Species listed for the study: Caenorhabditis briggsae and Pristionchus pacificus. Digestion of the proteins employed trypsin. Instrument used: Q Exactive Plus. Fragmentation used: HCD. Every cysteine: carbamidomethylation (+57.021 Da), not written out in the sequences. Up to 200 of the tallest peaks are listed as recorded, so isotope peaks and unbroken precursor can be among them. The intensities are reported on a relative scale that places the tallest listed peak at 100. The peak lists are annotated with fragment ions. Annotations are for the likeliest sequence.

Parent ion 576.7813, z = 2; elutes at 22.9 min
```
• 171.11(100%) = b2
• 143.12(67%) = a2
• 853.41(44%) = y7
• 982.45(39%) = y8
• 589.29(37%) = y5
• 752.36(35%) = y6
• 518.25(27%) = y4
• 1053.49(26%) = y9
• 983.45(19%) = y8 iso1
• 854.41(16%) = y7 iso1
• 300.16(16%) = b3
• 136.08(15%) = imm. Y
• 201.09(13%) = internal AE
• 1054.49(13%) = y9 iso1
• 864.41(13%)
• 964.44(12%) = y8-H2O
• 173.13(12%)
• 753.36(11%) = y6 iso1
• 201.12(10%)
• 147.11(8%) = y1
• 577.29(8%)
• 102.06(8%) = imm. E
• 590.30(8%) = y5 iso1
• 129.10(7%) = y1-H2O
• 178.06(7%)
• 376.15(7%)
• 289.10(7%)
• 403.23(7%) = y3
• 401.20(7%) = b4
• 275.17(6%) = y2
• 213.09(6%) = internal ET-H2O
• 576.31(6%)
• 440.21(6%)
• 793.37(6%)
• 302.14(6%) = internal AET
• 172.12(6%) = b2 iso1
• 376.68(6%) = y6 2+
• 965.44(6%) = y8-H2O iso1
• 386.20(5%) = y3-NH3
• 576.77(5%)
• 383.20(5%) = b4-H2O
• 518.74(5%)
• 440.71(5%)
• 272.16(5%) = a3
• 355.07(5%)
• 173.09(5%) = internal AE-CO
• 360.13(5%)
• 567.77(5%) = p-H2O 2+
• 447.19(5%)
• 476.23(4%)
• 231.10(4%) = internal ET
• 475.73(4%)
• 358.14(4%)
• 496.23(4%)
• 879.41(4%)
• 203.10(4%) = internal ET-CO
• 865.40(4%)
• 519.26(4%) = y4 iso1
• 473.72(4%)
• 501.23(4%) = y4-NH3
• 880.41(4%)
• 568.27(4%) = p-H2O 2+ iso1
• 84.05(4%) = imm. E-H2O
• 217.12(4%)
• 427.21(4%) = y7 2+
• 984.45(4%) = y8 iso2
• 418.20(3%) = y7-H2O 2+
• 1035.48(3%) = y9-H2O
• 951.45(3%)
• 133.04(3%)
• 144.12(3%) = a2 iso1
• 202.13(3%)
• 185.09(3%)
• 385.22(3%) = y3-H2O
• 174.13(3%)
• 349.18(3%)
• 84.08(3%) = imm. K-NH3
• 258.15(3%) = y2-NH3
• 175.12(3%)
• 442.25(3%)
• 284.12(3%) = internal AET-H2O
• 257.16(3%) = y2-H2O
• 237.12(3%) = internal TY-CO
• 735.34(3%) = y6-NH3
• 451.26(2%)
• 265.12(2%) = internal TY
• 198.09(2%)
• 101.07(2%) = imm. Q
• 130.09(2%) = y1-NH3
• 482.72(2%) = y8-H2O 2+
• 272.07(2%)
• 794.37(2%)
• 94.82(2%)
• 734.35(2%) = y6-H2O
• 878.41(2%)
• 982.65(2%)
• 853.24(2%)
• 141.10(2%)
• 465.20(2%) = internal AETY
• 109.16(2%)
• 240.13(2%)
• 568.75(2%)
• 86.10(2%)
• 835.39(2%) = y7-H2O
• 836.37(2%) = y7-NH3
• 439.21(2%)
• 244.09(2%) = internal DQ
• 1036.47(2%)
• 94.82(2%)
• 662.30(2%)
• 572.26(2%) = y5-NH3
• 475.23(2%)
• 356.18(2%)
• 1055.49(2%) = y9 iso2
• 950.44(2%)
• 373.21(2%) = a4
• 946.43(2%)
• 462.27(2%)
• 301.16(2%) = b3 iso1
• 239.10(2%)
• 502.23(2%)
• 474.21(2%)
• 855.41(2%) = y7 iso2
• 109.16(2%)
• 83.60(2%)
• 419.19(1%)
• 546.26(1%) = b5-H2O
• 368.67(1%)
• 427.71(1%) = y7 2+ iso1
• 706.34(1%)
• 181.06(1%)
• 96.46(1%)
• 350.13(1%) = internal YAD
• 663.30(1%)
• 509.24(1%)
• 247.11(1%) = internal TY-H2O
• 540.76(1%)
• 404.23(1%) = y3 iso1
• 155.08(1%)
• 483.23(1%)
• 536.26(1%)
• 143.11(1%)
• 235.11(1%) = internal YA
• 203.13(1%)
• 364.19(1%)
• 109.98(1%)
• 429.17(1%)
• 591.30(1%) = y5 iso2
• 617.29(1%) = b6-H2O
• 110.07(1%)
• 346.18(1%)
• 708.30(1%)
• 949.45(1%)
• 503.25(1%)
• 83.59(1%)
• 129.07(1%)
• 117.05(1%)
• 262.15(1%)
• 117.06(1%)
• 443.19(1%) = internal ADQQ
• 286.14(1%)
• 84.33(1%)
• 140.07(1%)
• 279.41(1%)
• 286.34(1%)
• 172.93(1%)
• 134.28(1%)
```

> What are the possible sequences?
VAETYADQQK, confident, 99%

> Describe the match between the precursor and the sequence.
Calculation gives m/z 576.7802, hence an error of +1.9 ppm.

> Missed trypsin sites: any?
No missed sites.

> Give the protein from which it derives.
Alpha-1,4 glucan phosphorylase (WBGene00276161, A0A2A6CT60, Pristionchus pacificus), residues 827 to 836.